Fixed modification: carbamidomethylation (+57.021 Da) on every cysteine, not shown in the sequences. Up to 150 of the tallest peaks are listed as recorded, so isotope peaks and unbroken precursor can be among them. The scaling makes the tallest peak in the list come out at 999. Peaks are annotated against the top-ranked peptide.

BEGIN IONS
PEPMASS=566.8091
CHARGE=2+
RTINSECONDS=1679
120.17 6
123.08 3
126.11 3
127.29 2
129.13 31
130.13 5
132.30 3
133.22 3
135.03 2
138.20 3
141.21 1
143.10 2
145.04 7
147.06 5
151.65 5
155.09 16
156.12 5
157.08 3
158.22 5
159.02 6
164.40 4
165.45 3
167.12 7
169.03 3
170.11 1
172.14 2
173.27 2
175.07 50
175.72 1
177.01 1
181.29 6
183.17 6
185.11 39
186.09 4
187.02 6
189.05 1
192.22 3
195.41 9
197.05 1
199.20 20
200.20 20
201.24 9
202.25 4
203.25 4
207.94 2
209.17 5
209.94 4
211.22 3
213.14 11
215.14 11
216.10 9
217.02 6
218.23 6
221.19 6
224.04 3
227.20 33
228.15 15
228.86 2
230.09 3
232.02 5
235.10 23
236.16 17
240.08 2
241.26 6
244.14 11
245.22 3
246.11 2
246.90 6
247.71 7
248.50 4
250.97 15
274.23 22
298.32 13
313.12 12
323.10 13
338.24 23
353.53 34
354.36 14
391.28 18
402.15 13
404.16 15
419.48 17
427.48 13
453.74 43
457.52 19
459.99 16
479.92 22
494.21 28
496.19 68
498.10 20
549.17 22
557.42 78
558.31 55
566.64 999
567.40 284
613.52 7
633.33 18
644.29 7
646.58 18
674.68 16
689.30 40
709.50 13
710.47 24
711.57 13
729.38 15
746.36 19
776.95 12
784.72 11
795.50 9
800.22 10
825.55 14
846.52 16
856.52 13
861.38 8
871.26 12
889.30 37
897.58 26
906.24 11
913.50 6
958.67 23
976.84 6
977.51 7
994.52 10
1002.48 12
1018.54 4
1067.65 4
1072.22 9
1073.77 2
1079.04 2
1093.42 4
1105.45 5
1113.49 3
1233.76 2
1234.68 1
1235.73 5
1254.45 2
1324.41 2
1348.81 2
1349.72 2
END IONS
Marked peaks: y1 at 175.07, y2 at 338.24, y3 at 494.21, y5^2+ at 353.53, y7 at 906.24, y7^2+ at 453.74, b2 at 227.20, b3 at 298.32, b7 at 795.50, b8 at 958.67, b8^2+ at 479.92, y8-NH3 at 1002.48, b2-H2O at 209.17, a2 at 199.20, parent-H2O^2+ at 557.42
Top candidate: LLAEPDRYR (prob. 0.99)
Calculated monoisotopic mass: 1131.6037 Da
Precursor error: -0.0 ppm
Share of listed intensity explained: 14%
Bonds covered: 6 of 8
Measured neutral mass: 1131.604 Da

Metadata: The sample derives from Mycolicibacterium smegmatis. The sample: material: whole cells; medium: Middlebrook 7H9; time: mid-exponential phase (OD600 0.8); genotype: wild type. Protein digestion was performed with trypsin. Measurements were performed with Orbitrap Fusion as the instrument. Fragment m/z values are accurate only to about 0.5.